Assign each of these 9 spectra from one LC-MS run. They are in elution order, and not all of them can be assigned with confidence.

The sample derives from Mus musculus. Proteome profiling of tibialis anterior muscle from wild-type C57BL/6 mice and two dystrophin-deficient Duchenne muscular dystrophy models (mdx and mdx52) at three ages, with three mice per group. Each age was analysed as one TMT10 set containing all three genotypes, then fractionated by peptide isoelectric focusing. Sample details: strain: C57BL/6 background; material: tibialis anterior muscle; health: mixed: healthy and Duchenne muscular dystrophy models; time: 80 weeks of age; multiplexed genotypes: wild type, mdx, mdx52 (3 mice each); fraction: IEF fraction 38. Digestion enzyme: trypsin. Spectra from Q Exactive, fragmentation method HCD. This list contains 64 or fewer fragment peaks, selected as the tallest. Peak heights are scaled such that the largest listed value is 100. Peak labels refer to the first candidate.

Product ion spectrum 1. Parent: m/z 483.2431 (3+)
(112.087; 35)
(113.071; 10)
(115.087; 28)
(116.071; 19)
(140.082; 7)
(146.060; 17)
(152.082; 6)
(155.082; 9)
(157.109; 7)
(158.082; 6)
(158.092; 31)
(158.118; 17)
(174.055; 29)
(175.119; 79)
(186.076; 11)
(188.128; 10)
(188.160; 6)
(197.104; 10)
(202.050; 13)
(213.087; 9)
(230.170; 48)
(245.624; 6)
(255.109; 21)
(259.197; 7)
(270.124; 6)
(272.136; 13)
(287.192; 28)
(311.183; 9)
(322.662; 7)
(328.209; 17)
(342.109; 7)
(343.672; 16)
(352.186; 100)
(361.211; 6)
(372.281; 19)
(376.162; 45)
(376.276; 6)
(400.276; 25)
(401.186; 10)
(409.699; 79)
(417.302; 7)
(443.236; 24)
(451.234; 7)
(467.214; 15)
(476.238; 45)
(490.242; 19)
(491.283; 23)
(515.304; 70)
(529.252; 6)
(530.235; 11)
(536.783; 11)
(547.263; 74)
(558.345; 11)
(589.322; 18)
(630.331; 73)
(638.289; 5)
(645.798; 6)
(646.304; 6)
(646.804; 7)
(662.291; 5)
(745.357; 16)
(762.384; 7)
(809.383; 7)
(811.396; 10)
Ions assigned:
175.119: y1
490.242: y3
245.624: y3++
547.263: y4
352.186: y5++
409.699: y6++
467.214: y7++
287.192: b1
400.276: b2
515.304: b3
630.331: b4
745.357: b5
451.234: b6++
157.109: y1-H2O
158.092: y1-NH3
376.162: y2-NH3
529.252: y4-H2O
530.235: y4-NH3
343.672: y5-NH3++
401.186: y6-NH3++
259.197: a1
372.281: a2
155.082: int GP
272.136: int DR
311.183: int RGP
112.087: imm(R-NH3)
230.170: whole tag
Assignment: [TMT6plex]-GLDDDRGPW[Dioxidation]R 90%

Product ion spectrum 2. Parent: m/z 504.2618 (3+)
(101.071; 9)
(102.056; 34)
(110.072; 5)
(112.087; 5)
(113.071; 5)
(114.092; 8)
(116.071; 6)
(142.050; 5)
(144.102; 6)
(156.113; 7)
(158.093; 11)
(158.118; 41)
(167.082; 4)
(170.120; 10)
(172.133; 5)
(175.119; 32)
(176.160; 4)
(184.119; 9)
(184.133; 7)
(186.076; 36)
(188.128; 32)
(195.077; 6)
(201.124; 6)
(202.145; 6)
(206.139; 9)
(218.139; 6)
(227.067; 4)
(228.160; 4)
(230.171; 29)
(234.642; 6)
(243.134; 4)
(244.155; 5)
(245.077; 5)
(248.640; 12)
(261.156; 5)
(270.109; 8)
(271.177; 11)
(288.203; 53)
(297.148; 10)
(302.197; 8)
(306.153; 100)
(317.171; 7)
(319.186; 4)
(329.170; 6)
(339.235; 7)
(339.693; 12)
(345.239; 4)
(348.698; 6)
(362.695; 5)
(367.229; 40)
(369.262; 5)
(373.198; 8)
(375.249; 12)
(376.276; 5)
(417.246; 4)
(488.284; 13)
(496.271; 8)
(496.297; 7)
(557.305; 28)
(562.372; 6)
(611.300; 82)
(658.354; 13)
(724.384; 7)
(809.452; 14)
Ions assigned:
175.119: y1
288.203: y2
417.246: y3
488.284: y4
557.305: y5
658.354: y6
367.229: b1
184.119: b1++
496.271: b2
248.640: b2++
611.300: b3
306.153: b3++
724.384: b4
362.695: b4++
158.093: y1-NH3
271.177: y2-NH3
297.148: b3-H2O++
339.235: a1
227.067: int ED-H2O
243.134: int LE
245.077: int ED
270.109: int S[Dehydrated]AE
102.056: imm(E)
110.072: imm(H)
112.087: imm(R-NH3)
230.171: whole tag
Assignment: [TMT6plex]-HEDLETS[Dehydrated]AELR 90%

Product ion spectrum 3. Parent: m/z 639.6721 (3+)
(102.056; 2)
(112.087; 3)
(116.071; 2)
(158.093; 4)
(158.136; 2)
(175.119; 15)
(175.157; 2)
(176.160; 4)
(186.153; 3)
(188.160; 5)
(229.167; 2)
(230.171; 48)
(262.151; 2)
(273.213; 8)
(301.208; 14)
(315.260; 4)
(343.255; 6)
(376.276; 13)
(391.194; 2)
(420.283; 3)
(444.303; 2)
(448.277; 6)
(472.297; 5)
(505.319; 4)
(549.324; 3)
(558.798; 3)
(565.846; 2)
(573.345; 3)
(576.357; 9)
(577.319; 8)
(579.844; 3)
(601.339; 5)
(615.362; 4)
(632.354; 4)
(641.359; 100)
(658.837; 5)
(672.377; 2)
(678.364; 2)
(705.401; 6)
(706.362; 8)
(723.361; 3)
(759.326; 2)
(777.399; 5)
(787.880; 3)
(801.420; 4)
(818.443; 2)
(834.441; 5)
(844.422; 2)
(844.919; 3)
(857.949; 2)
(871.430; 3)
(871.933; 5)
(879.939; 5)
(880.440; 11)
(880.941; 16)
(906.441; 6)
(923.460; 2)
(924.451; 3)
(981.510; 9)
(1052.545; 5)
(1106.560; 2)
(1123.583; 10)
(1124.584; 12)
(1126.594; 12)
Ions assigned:
175.119: y1
391.194: y3
759.326: y7
558.798: y8++
658.837: y10++
723.361: y11++
787.880: y12++
343.255: b1
472.297: b2
601.339: b3
672.377: b4
801.420: b5
579.844: b6++
615.362: b7++
158.093: y1-NH3
315.260: a1
444.303: a2
573.345: a3
102.056: imm(E)
112.087: imm(R-NH3)
230.171: whole tag
Assignment: [TMT6plex]-LEEAEK[TMT6plex]AAD[Dehydrated]ESER 70%; or [TMT6plex]-LEEAEK[TMT6plex]AADE[Dehydrated]SER 15%; or another sequence or form 15%
The peaks do not settle the modification site.

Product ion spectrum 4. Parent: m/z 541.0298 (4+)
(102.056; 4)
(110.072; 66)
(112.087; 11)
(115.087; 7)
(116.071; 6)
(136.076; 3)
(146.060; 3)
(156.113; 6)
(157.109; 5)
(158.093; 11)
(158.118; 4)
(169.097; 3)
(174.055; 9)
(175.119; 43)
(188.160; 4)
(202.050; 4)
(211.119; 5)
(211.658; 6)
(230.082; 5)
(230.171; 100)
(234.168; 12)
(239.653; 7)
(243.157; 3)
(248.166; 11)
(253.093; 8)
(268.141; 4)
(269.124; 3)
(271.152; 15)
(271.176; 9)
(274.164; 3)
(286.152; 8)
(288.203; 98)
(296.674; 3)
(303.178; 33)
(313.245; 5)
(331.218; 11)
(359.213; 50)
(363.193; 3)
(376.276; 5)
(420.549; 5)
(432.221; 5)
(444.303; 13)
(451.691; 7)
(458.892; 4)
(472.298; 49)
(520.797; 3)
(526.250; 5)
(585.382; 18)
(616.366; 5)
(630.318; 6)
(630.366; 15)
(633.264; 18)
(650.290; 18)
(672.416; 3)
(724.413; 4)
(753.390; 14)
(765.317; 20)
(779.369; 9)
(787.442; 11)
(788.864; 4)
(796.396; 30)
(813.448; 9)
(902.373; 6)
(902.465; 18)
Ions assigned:
175.119: y1
303.178: y2
432.221: y3
650.290: y4
765.317: y5
902.373: y6
451.691: y6++
630.318: y7++
420.549: y7+++
458.892: y8+++
788.864: y10++
526.250: y10+++
359.213: b1
472.298: b2
585.382: b3
672.416: b4
787.442: b5
902.465: b6
630.366: b7++
157.109: y1-H2O
158.093: y1-NH3
286.152: y2-NH3
633.264: y4-NH3
331.218: a1
444.303: a2
253.093: int HD
102.056: imm(E)
110.072: imm(H)
112.087: imm(R-NH3)
230.171: whole tag
Assignment: [TMT6plex]-EILSDDK[TMT6plex]HDW[Dioxidation]EQR 90%

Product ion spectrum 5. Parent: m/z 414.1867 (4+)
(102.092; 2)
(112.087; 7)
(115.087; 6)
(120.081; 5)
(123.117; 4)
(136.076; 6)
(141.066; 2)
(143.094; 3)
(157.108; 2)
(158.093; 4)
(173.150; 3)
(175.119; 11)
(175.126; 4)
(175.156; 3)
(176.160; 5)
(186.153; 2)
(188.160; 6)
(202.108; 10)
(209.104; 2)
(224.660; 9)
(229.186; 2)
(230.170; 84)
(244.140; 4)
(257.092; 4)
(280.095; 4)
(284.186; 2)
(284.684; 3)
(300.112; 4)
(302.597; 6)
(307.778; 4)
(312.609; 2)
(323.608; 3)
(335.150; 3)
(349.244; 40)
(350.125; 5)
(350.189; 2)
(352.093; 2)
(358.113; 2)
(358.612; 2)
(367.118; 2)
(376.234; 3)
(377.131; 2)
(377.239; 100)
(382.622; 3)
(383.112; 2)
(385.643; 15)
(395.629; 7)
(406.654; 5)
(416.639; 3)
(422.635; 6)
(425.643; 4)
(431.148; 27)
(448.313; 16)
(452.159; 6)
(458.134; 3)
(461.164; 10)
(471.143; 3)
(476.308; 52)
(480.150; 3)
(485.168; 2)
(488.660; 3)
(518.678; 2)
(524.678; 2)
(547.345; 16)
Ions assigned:
175.119: y1
335.150: y2
425.643: y6++
461.164: y7++
518.678: y8++
377.239: b1
476.308: b2
547.345: b3
157.108: y1-H2O
158.093: y1-NH3
416.639: y6-H2O++
452.159: y7-H2O++
349.244: a1
448.313: a2
112.087: imm(R-NH3)
120.081: imm(F)
136.076: imm(Y)
230.170: whole tag
Assignment: [TMT6plex]-FVAADAGEYQC[Carbamidomethyl]R + a calcium ion in place of two protons (+37.947 Da) (site open) 90%

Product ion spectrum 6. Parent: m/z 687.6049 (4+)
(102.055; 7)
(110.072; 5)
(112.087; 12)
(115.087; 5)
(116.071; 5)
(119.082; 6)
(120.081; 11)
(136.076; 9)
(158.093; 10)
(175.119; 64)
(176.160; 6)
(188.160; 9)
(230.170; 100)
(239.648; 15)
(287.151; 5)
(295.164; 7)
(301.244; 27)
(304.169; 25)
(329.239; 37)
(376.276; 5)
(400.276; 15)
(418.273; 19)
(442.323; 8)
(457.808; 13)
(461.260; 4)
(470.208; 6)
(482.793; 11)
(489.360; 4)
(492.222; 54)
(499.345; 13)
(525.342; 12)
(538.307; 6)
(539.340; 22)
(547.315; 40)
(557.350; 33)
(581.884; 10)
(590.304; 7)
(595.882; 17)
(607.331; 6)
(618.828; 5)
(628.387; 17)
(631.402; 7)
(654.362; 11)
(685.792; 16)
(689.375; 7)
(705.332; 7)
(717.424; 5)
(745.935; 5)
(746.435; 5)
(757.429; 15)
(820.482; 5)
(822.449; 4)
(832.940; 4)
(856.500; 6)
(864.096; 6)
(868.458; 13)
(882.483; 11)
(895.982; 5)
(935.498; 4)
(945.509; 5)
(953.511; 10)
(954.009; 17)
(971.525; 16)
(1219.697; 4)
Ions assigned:
175.119: y1
239.648: y3++
607.331: y4
304.169: y4++
492.222: y7++
685.792: y12++
329.239: b1
442.323: b2
557.350: b3
457.808: b4++
539.340: b5++
595.882: b6++
631.402: b7++
717.424: b9++
745.935: b10++
882.483: b13++
158.093: y1-NH3
461.260: y3-NH3
590.304: y4-NH3
295.164: y4-H2O++
705.332: y5-NH3
301.244: a1
102.055: imm(E)
112.087: imm(R-NH3)
120.081: imm(F)
136.076: imm(Y)
230.170: whole tag
746.435: b10++ iso1
Assignment: [TMT6plex]-VIDK[TMT6plex]YLADGGSADTC[Carbamidomethyl]DEFRR as its M+1 isotope 99%

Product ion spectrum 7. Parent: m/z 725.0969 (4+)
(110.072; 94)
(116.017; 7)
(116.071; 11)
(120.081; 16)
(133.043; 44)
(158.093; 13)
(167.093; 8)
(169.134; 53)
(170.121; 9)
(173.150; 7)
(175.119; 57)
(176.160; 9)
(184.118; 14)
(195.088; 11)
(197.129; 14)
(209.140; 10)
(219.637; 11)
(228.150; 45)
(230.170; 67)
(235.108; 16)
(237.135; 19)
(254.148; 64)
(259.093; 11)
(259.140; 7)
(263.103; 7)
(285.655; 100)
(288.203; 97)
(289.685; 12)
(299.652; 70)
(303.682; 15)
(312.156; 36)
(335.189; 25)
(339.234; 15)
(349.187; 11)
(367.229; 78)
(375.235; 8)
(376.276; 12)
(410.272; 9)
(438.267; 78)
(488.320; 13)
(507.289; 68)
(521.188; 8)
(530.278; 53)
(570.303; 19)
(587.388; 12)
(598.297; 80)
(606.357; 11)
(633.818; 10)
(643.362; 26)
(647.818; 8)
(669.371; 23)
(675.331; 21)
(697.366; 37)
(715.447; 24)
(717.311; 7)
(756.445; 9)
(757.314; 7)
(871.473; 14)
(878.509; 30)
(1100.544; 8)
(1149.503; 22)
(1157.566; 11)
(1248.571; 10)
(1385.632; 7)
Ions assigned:
175.119: y1
288.203: y2
675.331: y5
1149.503: y10
1248.571: y11
1385.632: y12
367.229: b1
184.118: b1++
438.267: b2
219.637: b2++
598.297: b3
299.652: b3++
697.366: b4
349.187: b4++
158.093: y1-NH3
339.234: a1
410.272: a2
570.303: a3
669.371: a4
169.134: int VP-CO
197.129: int VP
209.140: int VH-CO
235.108: int DF-CO
237.135: int VH
259.093: int EE
263.103: int DF
312.156: int PVD
521.188: int DFEE
717.311: int PVDFEE
110.072: imm(H)
120.081: imm(F)
133.043: imm(C(cam))
230.170: whole tag
Assignment: [TMT6plex]-HAC[Carbamidomethyl]VPVDFEEVHVSSNADE[Methyl]EDIR 15%; or [TMT6plex]-HAC[Carbamidomethyl]VPVDFEEVHVSSNADEE[Methyl]DIR 15%; or another sequence or form 70%
The peaks do not settle the modification site.

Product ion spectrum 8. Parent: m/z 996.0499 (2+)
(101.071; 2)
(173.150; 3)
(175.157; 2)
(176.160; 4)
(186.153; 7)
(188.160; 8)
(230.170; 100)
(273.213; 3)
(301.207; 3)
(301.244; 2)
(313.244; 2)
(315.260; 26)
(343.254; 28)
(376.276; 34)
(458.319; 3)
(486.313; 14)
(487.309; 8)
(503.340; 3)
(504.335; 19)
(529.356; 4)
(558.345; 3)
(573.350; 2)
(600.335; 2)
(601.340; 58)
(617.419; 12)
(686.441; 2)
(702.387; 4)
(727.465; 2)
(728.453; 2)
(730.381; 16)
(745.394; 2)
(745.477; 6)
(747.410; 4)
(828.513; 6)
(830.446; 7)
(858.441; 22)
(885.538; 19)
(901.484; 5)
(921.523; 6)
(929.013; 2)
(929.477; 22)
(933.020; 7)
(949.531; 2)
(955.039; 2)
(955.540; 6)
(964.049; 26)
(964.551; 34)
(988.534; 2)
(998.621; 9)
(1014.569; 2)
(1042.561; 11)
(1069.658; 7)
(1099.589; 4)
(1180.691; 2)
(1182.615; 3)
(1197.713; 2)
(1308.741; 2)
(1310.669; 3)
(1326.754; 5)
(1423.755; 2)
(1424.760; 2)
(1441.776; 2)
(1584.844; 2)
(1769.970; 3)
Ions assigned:
376.276: y1
504.335: y2
617.419: y3
745.477: y4
949.531: y6
343.254: b1
486.313: b2
601.340: b3
730.381: b4
858.441: b5
929.477: b6
1042.561: b7
1099.589: b8
487.309: y2-NH3
727.465: y4-H2O
728.453: y4-NH3
828.513: y5-CH4SO
885.538: y6-CH4SO
998.621: y7-CH4SO
1069.658: y8-CH4SO
1197.713: y9-CH4SO
1326.754: y10-CH4SO
1441.776: y11-CH4SO
1584.844: y12-CH4SO
1182.615: b9-CH4SO
1423.755: b11-CH4SO
315.260: a1
458.319: a2
573.350: a3
702.387: a4
830.446: a5
901.484: a6
1014.569: a7
964.049: precursor-CH4SO++
101.071: imm(Q)
230.170: whole tag
964.551: precursor-CH4SO++ iso1
1424.760: b11-CH4SO iso1
Assignment: [TMT6plex]-IE[Methyl]DEQALGM[Oxidation]QLQK[TMT6plex] 90%

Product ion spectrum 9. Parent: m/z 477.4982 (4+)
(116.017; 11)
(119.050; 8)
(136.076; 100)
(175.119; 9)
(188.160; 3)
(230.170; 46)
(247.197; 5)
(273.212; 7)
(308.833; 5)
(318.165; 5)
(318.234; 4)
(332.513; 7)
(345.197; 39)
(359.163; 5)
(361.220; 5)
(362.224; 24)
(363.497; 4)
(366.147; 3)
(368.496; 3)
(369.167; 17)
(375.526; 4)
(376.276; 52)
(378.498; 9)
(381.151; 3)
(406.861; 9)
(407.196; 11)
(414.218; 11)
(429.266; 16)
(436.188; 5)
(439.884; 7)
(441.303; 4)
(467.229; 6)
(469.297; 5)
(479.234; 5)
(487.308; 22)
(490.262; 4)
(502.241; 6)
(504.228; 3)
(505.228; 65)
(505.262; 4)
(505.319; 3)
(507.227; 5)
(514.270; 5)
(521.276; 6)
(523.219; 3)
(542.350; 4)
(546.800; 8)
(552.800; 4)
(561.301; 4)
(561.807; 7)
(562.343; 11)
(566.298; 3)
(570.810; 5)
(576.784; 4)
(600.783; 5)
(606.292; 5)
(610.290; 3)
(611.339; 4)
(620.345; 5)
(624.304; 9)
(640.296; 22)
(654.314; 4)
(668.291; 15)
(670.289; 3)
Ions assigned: no assignments
Assignment: unassigned